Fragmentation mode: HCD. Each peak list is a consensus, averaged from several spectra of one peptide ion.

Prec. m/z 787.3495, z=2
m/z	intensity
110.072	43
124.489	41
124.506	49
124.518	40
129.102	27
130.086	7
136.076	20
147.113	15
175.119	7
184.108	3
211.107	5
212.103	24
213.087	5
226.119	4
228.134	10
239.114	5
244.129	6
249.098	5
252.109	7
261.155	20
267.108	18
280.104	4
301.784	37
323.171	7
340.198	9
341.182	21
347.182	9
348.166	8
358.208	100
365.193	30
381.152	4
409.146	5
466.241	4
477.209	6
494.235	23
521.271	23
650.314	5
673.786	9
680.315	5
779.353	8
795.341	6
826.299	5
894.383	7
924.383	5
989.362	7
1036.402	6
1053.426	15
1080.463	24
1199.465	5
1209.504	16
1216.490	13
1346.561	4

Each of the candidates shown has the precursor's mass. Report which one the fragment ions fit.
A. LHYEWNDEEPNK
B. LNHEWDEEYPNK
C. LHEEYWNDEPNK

LNHEWDEEYPNK (B). b and y ions that find a matching peak: 4 for A, 19 for B and 4 for C.

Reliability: 99%
Fragment annotation: imm(H) at 110.07, y(1)-H2O at 129.10, y(1)-NH3 at 130.09, imm(Y) at 136.08, y(1) at 147.11, int PN-CO at 184.11, b(2)-NH3 at 211.11, int PN at 212.10, b(2) at 228.13, int HE-CO at 239.11, y(2)-NH3 at 244.13, int HE-H2O at 249.10, int NH at 252.11, y(2) at 261.16, int HE at 267.11, y(3)-H2O at 340.20, y(3)-NH3 at 341.18, b(3)-H2O at 347.18, b(3)-NH3 at 348.17, y(3) at 358.21, b(3) at 365.19, int NHE at 381.15, a(4) at 466.24, b(4)-NH3 at 477.21, b(4) at 494.24, y(4) at 521.27, y(5) at 650.31, y(10)(2+) at 673.79, b(5) at 680.32, y(6) at 779.35, b(6) at 795.34, y(7) at 894.38, b(7) at 924.38, b(8)-NH3 at 1036.40, b(8) at 1053.43, y(8) at 1080.46, b(9)-NH3 at 1199.47, y(9) at 1209.50, b(9) at 1216.49, y(10) at 1346.56